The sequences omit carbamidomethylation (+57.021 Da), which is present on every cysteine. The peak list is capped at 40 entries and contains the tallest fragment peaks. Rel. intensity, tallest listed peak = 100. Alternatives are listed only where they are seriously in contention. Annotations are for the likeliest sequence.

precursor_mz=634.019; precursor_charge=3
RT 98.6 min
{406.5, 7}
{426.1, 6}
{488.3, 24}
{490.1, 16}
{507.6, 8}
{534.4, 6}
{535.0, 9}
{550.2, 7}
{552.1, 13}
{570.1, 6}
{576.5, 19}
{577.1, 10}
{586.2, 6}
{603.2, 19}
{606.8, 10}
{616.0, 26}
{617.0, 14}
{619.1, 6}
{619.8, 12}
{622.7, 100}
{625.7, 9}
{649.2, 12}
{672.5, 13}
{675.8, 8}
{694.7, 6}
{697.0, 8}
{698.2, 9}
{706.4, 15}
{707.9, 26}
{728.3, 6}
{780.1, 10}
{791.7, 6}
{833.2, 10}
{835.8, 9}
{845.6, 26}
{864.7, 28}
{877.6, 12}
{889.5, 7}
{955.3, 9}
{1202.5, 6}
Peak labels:
y4: 490.1
y5 +L: 603.2
y16^2: 864.7
b9^2: 426.1
b14^2: 706.4
b17^2 +DDI: 877.6
y5-NH3: 586.2
b14-H2O^2: 697.0
b13^2 or b7-H2O: 649.2
Rank 1: TAPINIGLAAFDLLDDIK, probability 90%
Modifications: none
Chemical formula: C87H142N20O27
Calculated monoisotopic mass: 1899.0353 Da

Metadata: Digested with trypsin. Fragment ions were generated by CID. Fragments were measured at unit resolution, so match them within 0.5 m/z.